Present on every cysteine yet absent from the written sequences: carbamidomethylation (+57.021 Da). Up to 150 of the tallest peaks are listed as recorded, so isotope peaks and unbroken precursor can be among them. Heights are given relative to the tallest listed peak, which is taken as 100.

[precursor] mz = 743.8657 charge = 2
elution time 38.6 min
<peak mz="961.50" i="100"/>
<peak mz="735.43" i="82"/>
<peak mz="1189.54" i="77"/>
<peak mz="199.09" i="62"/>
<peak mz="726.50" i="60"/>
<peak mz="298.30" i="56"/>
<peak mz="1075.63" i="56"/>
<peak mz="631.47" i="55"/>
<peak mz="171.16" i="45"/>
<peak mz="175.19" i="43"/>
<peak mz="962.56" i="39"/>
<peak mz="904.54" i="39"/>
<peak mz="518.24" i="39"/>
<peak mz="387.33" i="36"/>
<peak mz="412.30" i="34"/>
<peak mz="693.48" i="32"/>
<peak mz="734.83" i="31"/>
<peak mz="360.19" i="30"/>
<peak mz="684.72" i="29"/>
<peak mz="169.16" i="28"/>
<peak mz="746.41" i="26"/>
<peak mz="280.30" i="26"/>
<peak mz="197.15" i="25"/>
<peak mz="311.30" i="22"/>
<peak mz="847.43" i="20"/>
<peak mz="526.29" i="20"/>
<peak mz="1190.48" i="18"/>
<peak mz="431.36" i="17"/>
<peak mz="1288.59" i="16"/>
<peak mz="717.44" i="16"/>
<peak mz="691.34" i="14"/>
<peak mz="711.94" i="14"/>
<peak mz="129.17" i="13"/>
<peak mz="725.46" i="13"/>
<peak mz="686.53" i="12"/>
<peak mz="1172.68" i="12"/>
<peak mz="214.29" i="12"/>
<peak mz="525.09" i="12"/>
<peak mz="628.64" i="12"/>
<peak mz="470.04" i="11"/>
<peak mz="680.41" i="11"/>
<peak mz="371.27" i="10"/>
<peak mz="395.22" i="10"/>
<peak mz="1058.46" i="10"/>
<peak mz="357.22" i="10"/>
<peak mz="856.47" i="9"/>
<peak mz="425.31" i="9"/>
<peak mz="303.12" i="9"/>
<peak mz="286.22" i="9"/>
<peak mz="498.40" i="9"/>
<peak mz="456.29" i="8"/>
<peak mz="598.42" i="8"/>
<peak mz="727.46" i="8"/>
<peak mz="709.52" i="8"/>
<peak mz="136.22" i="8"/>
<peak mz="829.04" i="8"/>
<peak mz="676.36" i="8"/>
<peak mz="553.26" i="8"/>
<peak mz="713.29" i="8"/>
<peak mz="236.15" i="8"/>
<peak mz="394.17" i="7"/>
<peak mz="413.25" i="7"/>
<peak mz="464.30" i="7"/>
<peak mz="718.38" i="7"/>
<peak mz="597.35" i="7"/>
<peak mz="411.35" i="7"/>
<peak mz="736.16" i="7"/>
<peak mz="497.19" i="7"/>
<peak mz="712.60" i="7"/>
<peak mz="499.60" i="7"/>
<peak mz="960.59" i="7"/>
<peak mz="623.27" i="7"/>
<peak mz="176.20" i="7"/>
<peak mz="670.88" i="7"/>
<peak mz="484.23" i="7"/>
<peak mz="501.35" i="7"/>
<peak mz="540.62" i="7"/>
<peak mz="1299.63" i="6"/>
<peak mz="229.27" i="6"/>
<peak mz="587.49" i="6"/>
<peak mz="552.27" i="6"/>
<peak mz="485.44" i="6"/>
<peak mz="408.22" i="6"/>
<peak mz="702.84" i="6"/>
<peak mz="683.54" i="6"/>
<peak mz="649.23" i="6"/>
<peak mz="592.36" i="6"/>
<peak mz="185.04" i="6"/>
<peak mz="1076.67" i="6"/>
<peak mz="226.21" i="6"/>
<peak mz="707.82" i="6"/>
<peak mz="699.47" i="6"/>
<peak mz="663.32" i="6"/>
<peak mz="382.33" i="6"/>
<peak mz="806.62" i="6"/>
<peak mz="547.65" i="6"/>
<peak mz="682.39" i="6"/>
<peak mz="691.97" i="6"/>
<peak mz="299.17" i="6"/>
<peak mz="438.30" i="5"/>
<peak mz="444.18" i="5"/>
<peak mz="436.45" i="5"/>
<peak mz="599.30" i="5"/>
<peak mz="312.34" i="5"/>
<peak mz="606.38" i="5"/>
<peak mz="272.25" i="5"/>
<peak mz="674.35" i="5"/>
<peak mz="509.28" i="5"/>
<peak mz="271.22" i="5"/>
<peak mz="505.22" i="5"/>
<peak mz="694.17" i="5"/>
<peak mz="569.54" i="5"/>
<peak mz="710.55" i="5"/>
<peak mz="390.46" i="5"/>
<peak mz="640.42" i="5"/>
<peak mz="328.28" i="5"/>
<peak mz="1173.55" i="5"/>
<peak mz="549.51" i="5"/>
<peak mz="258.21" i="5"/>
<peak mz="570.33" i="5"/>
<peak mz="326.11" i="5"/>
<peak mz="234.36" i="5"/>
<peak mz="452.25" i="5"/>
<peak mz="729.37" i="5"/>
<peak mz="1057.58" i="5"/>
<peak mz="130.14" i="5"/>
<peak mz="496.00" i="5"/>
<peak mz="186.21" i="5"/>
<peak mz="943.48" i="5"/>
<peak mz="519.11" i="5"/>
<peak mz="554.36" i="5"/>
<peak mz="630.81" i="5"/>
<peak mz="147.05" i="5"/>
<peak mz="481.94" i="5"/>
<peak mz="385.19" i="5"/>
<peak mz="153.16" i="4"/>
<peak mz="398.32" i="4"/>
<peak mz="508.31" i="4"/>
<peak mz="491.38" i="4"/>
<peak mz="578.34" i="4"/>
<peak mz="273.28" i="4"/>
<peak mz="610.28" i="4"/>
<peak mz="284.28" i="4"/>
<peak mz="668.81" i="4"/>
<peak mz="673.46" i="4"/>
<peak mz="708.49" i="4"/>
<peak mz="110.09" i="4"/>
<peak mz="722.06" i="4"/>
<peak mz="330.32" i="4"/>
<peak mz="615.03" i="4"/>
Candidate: TPVNNGGTDLSAGQR
Est. probability: 0.99
PTMs: none
Calculated monoisotopic mass: 1485.7172 Da
Mass error: -0.2 ppm
Intensity explained: 50%
Backbone bonds with an ion: 14 of 14
Matched peaks: y1 at 175.19, y2 at 303.12, y3 at 360.19, y4 at 431.36, y5 at 518.24, y6 at 631.47, y7 at 746.41, y8 at 847.43, y9 at 904.54, y10 at 961.50, y11 at 1075.63, y12 at 1189.54, y13 at 1288.59, y14(2+) at 693.48, b2 at 199.09, b3 at 298.30, b4 at 412.30, b5 at 526.29, b7 at 640.42, b9 at 856.47, y2-17 at 286.22, y7-17 at 729.37, y10-18 at 943.48, y11-18 at 1057.58, y11-17 at 1058.46, b3-18 at 280.30, b4-18 at 394.17, b4-17 at 395.22, b5-18 at 508.31, b5-17 at 509.28, b7-17 at 623.27, a2 at 171.16, a5 at 498.40, prec-18(2+) at 734.83, y5 13C at 519.11, y10 13C at 962.56, y11 13C at 1076.67, y12 13C at 1190.48

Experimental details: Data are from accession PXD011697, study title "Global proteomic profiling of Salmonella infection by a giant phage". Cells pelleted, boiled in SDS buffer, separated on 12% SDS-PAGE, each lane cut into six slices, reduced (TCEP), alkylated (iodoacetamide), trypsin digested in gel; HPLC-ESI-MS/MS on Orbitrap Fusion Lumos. Experimental condition: organism: Salmonella enterica serovar Typhimurium; material: cells; medium: M9CA medium with glucose. Cleaved with trypsin. Measurements were performed with Orbitrap Fusion Lumos as the instrument. Low-resolution MS/MS; allow 0.5 m/z on fragment masses.